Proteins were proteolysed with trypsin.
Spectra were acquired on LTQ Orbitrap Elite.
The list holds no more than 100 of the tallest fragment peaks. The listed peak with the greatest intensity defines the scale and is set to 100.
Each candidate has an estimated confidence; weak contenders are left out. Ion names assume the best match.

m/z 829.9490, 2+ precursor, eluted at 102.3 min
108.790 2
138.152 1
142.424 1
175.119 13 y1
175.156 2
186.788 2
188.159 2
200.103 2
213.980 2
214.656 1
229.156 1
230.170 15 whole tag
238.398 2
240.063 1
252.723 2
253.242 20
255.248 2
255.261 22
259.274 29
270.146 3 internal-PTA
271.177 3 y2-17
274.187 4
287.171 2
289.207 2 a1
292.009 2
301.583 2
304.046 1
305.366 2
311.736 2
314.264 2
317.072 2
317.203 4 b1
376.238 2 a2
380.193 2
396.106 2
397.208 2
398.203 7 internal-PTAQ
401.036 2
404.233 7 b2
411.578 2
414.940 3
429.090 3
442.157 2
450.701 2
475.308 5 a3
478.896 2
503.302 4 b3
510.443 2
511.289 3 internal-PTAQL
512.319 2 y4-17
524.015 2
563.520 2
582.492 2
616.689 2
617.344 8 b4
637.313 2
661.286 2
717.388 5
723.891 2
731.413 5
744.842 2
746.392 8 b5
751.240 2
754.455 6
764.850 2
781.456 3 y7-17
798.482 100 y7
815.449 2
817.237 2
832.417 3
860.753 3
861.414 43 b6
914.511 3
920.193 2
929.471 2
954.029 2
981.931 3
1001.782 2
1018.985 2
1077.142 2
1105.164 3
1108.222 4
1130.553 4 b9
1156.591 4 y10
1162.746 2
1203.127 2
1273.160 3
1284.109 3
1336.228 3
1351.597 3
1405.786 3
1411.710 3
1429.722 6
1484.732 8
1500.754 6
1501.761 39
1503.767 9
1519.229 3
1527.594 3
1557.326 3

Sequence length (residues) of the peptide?
13 residues in total.

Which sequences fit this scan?
[+229.1629]-SSVNEDPTAQLIR
How sure: almost certain